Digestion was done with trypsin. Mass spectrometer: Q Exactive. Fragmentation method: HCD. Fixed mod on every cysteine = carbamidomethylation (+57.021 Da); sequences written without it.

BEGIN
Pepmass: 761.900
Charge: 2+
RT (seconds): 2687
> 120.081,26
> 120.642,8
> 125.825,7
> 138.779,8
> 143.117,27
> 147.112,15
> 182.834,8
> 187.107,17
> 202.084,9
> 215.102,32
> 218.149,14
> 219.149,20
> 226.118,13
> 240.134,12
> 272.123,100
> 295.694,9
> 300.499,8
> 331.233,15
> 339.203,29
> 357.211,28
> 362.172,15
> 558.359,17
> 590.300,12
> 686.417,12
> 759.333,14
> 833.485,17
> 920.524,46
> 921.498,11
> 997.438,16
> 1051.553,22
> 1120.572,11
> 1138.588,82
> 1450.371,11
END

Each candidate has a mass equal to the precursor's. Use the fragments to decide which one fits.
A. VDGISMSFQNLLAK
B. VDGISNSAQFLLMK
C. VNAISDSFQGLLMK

Answer A: VDGISMSFQNLLAK. The b and y ions that match come to 11 for A, 5 for B and 1 for C.

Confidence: 0.99
Ions assigned: immonium F at 120.081, y1+ at 147.112, a2+ at 187.107, b2+ at 215.102, y2+ at 218.149, b3+ at 272.123, y3+ at 331.233, y5+ at 558.359, y6+ at 686.417, y7+ at 833.485, y8+ at 920.524, y9+ at 1051.553, y10-H2O+ at 1120.572, y10+ at 1138.588